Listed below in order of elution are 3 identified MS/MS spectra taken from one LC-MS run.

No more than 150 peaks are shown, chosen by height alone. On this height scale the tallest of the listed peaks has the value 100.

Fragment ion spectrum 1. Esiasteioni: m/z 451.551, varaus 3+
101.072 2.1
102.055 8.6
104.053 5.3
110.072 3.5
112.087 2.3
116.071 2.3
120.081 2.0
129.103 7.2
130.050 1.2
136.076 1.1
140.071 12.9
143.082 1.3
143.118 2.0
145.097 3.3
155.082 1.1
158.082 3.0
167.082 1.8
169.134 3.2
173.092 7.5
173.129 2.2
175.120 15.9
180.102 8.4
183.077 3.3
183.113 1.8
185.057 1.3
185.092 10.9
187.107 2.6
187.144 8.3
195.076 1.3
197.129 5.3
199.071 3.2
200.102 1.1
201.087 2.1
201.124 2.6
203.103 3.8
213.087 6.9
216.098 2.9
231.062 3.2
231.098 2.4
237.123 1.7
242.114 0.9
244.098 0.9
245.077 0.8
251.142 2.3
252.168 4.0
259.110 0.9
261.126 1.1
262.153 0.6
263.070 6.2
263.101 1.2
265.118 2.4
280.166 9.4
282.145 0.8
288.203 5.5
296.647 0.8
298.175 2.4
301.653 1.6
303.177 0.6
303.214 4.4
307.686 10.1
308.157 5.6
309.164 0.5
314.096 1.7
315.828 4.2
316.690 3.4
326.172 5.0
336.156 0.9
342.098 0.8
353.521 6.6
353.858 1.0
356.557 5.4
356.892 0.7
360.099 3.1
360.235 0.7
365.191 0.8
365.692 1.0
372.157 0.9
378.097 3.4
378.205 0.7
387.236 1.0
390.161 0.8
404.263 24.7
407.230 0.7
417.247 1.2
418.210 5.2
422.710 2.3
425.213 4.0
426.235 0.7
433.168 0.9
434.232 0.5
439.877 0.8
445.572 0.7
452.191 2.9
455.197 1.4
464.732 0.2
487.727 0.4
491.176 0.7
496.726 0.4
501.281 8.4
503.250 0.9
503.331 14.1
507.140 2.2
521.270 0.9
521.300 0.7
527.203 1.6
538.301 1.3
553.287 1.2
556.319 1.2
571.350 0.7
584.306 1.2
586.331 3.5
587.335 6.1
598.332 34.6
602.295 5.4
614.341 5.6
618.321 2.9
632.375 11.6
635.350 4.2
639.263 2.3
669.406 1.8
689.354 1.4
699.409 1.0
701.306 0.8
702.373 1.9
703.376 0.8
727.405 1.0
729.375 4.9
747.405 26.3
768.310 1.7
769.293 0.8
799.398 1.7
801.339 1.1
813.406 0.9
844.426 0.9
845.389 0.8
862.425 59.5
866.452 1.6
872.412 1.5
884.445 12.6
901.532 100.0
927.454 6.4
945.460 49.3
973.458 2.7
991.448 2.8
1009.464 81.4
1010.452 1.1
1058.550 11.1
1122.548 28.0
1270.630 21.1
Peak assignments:
- 175.120: y1
- 303.214: y2
- 404.263: y3
- 503.331: y4
- 252.168: y4++
- 632.375: y5
- 316.690: y5++
- 747.405: y6
- 862.425: y7
- 1009.464: y8
- 1122.548: y9
- 231.098: b2
- 387.236: y3-NH3
- 307.686: y5-H2O++
- 365.692: y6-NH3++
- 422.710: y7-H2O++
- 945.460: y8-CH4SO
- 991.448: y8-H2O
- 496.726: y8-NH3++
- 1058.550: y9-CH4SO
- 213.087: b2-H2O
- 326.172: b3-H2O
- 102.055: a1
- 203.103: a2
- 173.129: internal-VT-CO
- 183.113: internal-VT-H2O
- 201.124: internal-VT
- 231.062: internal-DD
- 245.077: internal-DE
- 261.126: internal-IM(+15.99)
- 263.070: internal-M(+15.99)D
- 378.097: internal-M(+15.99)DD
- 507.140: internal-M(+15.99)DDE
- 104.053: imm(M)
- 112.087: imm(R-NH3)
Hits:
- ETIM(+15.99)DDEVTKR, 99%
Mods: oxidation on M4
Matched intensity: 48%
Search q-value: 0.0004
From protein: Glycerol-3-phosphate acyltransferase 4 (GPAT4, Q86UL3)

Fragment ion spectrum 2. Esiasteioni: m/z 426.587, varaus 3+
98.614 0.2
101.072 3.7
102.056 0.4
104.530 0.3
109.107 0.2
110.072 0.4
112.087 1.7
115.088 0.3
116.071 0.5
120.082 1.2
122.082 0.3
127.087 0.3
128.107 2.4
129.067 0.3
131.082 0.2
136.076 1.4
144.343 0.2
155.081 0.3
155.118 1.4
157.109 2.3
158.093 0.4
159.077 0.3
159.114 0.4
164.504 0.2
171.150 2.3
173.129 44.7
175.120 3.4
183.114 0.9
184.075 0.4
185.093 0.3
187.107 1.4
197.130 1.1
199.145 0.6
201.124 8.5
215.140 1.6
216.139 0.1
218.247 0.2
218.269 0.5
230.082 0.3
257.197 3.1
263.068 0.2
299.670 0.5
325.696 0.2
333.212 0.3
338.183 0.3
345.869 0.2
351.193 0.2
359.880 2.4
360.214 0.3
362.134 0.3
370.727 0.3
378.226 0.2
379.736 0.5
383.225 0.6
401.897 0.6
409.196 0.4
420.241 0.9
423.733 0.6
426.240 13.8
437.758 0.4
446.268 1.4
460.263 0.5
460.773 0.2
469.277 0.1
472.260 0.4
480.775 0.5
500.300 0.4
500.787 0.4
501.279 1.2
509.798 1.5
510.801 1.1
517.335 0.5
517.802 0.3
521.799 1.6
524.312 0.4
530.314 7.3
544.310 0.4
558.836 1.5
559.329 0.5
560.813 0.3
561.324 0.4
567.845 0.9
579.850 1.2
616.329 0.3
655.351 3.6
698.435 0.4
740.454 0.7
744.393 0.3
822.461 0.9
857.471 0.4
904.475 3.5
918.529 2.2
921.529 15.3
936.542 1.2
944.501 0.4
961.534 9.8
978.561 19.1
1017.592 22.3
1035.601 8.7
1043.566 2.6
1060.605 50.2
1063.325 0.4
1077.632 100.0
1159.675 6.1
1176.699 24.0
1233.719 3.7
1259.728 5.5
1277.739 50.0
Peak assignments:
- 175.120: y1
- 338.183: y2
- 325.696: y4++
- 446.268: y6++
- 978.561: y7
- 1077.632: y8
- 359.880: y8+++
- 1176.699: y9
- 201.124: b2
- 157.109: y1-H2O
- 158.093: y1-NH3
- 437.758: y6-NH3++
- 961.534: y7-NH3
- 480.775: y7-H2O++
- 1060.605: y8-NH3
- 530.314: y8-H2O++
- 1159.675: y9-NH3
- 579.850: y9-H2O++
- 183.114: b2-H2O
- 173.129: a2
- 1277.739: p
- 159.114: internal-VS-CO
- 171.150: internal-VV-CO
- 187.107: internal-VS
- 199.145: internal-VV
- 101.072: imm(Q)
- 112.087: imm(R-NH3)
- 136.076: imm(Y)
- 360.214: y8+++ 13C
Hits:
- TVVSIQRRYR, 98%
Mods: none
Matched intensity: 74%
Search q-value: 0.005
From protein: Abnormal spindle-like microcephaly-associated protein (ASPM, Q8IZT6)

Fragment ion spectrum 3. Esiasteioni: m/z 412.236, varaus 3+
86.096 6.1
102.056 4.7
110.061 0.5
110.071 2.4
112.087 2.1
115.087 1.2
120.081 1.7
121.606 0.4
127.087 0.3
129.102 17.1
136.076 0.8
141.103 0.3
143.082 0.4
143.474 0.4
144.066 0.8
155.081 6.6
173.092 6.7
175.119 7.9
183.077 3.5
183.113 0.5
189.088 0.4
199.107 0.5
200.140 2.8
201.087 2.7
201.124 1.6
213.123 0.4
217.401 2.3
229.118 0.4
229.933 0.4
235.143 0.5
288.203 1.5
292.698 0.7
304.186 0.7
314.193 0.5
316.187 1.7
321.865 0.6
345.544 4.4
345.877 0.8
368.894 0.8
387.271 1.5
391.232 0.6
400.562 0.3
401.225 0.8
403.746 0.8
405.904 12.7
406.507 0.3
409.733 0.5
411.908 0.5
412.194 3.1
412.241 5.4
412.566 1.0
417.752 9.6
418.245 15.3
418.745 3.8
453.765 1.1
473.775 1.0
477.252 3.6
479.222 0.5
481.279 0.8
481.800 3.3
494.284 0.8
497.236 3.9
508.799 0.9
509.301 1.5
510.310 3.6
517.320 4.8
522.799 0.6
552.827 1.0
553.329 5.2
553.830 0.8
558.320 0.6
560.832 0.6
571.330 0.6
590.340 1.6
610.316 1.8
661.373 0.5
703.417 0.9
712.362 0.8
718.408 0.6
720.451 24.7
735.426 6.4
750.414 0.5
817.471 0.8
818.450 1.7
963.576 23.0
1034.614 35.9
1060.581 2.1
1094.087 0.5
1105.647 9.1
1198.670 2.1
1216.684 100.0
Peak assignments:
- 175.119: y1
- 494.284: y3
- 304.186: y4++
- 720.451: y5
- 418.245: y6++
- 963.576: y7
- 321.865: y7+++
- 1034.614: y8
- 345.544: y8+++
- 1105.647: y9
- 553.329: y9++
- 201.087: b2
- 1060.581: b9
- 314.193: y2-NH3
- 590.340: y4-NH3
- 817.471: y6-H2O
- 818.450: y6-NH3
- 409.733: y6-NH3++
- 473.775: y7-NH3++
- 509.301: y8-NH3++
- 183.077: b2-H2O
- 497.236: b5-H2O
- 610.316: b6-H2O
- 102.056: a1
- 173.092: a2
- 115.087: internal-AA-CO
- 143.082: internal-AA
- 200.140: internal-AK
- 201.124: internal-DL-CO
- 229.118: internal-DL
- 86.096: imm(L/I)
- 112.087: imm(R-NH3)
- 136.076: imm(Y)
- 345.877: y8+++ 13C
- 418.745: y6++ 13C
- 553.830: y9++ 13C
Hits:
- EAAKDLLYRR, 99%
Mods: none
Matched intensity: 46%
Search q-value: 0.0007
From protein: Sorting nexin-5 (SNX5, Q9Y5X3)

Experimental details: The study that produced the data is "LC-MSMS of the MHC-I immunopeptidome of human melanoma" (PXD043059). Taxon: Homo sapiens. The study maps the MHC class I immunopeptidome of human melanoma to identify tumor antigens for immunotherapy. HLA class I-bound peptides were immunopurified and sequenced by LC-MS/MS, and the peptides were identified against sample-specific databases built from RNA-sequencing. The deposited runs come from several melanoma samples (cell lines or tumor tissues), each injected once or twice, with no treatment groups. Sample conditions: extract: MHC class I immunoprecipitated peptides. Measurement was carried out with no protease digestion. The mass spectrometer used for acquisition was orbitrap.